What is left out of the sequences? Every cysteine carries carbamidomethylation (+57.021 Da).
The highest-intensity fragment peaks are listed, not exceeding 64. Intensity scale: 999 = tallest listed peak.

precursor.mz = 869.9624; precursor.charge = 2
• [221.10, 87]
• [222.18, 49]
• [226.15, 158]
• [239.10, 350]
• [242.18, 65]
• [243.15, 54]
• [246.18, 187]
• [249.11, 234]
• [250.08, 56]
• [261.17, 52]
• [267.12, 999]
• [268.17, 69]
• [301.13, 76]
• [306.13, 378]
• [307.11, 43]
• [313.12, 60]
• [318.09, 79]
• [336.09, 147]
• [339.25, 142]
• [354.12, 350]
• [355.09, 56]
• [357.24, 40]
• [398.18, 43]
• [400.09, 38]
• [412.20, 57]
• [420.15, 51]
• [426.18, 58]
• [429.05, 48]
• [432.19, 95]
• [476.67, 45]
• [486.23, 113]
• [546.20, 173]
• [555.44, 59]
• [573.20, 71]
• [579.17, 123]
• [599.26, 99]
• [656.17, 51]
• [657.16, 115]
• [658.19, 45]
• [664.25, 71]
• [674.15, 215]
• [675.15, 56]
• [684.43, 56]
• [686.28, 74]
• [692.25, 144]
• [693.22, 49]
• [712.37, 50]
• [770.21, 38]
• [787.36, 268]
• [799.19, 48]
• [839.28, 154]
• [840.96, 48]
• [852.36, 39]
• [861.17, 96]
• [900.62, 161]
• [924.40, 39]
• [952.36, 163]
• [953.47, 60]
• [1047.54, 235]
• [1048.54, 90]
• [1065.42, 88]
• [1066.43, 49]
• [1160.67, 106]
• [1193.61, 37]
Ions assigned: 246.18 (y(2) +VK) | 432.19 (y(4) +GE) | 546.20 (y(5) +N) | 787.36 (y(7) +IQ) | 900.62 (y(8) +I) | 1047.54 (y(9) +F) | 1160.67 (y(10) +I) | 267.12 (b(2) +HE) | 354.12 (b(3) +S) | 579.17 (b(5) +PQ) | 692.25 (b(6) +I) | 839.28 (b(7) +F) | 952.36 (b(8) +I) | 1065.42 (b(9) +I) | 1193.61 (b(10) +Q) | 357.24 (y(3)-18) | 657.16 (y(6)-17) | 249.11 (b(2)-18) | 336.09 (b(3)-18) | 239.10 (a(2)) | 664.25 (a(6)) | 924.40 (a(8)) | 674.15 (y(6) or b(6)-18) | 861.17 (p-18^2) | 355.09 (b(3) M+1) | 658.19 (y(6)-17 M+1) | 693.22 (b(6) M+1) | 953.47 (b(8) M+1) | 1066.43 (b(9) M+1)
Best candidate: HESPQIFIIQNGEVK, almost certain
Modifications: none
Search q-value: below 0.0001
From protein: Monothiol bacilliredoxin BrxC (brxC, P39914)
Position in protein: 76-90
Species: Bacillus subtilis
Measured neutral mass: 1737.910 Da
Residues the ladder does not order: H1-E2, P4-Q5, G12-E13, V14-K15

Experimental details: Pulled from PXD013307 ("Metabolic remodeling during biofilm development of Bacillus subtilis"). The sample comes from Bacillus subtilis subsp. subtilis NCIB 3610 = ATCC 6051 = DSM 10. Conditions of this sample: strain: NCIB 3610; material: pellicle biofilm cells; time: 28 h. Digested with trypsin. Fragmentation was done with HCD. The fragment scans are low resolution (about ±0.5 m/z).